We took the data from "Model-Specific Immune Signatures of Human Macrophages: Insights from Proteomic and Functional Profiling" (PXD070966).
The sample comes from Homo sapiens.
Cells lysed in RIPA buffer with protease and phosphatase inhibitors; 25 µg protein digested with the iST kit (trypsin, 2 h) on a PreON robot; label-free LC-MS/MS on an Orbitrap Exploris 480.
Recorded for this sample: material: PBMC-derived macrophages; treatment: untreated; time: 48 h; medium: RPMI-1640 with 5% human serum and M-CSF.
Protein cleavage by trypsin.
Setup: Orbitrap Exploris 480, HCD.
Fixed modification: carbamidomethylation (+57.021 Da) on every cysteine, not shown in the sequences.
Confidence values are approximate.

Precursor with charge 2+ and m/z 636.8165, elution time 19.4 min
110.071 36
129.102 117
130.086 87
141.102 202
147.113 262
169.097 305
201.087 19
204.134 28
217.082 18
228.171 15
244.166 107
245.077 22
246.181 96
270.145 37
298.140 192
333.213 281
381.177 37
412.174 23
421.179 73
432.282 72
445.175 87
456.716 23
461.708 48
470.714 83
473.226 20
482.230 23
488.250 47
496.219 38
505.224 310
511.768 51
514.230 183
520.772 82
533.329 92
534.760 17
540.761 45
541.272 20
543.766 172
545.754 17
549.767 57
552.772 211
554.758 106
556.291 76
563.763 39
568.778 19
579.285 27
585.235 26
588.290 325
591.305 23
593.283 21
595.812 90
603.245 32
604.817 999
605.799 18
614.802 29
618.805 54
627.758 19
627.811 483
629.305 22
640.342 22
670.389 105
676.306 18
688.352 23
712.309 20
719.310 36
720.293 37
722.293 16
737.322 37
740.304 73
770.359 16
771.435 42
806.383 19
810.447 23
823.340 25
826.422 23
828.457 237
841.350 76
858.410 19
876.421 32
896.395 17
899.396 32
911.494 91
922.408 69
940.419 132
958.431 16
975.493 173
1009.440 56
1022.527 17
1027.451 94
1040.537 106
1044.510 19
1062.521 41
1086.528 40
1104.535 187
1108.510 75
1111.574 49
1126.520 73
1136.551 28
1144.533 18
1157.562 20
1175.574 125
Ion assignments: imm. H (110.071), y1-H2O (129.102), y1-NH3 (130.086), a2 (141.102), y1 (147.113), b2 (169.097), internal-AE (201.087), y2-H2O (228.171), y2 (246.181), a3 (270.145), b3 (298.140), y3 (333.213), b4-CH4SO (381.177), b8-H2O++ (412.174), b8++ (421.179), y4 (432.282), b4 (445.175), b9-H2O++ (461.708), b9++ (470.714), y9++ (488.250), b10-H2O++ (505.224), b10++ (514.230), y10-CH4SO++ (520.772), y5 (533.329), y10-H2O++ (543.766), y10++ (552.772), b11-H2O++ (554.758), y11-CH4SO++ (556.291), b11++ (563.763), y11-H2O++ (579.285), b6-H2O (585.235), y11++ (588.290), b6 (603.245), p-CH4SO++ (604.817), p-H2O++ (627.811), y6 (670.389), b7-CH4SO (676.306), a7 (712.309), b7-H2O (722.293), b7 (740.304), y7 (771.435), y8-H2O (810.447), b8-H2O (823.340), y8 (828.457), b8 (841.350), b9-CH4SO (876.421), y9-CH4SO (911.494), b9-H2O (922.408), b9 (940.419), y9 (975.493), b10-H2O (1009.440), b10 (1027.451), y10-CH4SO (1040.537), b11-CH4SO (1062.521), y10-H2O (1086.528), y10 (1104.535), b11-H2O (1108.510), y11-CH4SO (1111.574), b11 (1126.520), y11-H2O (1157.562), y11 (1175.574)
Top candidate: PAEM(ox)GTHTVSVK
ID confidence: almost certain
Other possibilities: -
Chemical formula: C53H89N15O19S; Cleavages seen: 11 of 11; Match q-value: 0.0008; Protein: Filamin-A (FLNA, P21333); Protein positions: 2204-2215; Organism: Homo sapiens; Order not shown by the fragments: none